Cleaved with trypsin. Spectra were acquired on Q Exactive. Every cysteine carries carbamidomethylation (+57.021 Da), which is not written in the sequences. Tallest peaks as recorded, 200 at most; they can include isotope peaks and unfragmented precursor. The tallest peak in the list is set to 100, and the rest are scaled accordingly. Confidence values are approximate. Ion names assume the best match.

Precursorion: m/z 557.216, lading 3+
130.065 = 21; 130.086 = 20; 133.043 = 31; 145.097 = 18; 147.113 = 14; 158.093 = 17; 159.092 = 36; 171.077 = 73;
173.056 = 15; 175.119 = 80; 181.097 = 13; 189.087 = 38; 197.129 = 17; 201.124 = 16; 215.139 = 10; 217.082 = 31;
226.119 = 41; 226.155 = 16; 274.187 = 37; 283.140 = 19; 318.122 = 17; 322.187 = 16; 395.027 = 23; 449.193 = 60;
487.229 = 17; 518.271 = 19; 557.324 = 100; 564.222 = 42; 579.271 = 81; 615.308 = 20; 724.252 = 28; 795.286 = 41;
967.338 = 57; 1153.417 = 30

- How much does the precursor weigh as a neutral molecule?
  The neutral mass is 1668.626 Da, from (m/z − 1.00728) × 3.

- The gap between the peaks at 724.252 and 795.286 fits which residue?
  The two peaks differ by 71.034; this matches alanine (A), residue mass 71.037.

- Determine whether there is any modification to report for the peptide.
  No.

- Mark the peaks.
  y1 +R 175.119, y3 +NC 449.193, y4 +D 564.222, y5 +C 724.252, y6 +A 795.286, y8 +GD 967.338, y9 +W 1153.417, b2 +TD 217.082, y1-NH3 158.093, y2-NH3 318.122, a2 189.087, int. DG 173.056, int. GDKW 487.229, C(cam) immonium 133.043, W immonium 159.092

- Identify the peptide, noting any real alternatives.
  * TDGDKWGDACDNCR | 99%

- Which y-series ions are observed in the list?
  y1, y3, y4, y5, y6, y8 and y9.

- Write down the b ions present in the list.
  b2.

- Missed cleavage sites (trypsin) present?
  Missed cleavage count: 1; located after K5.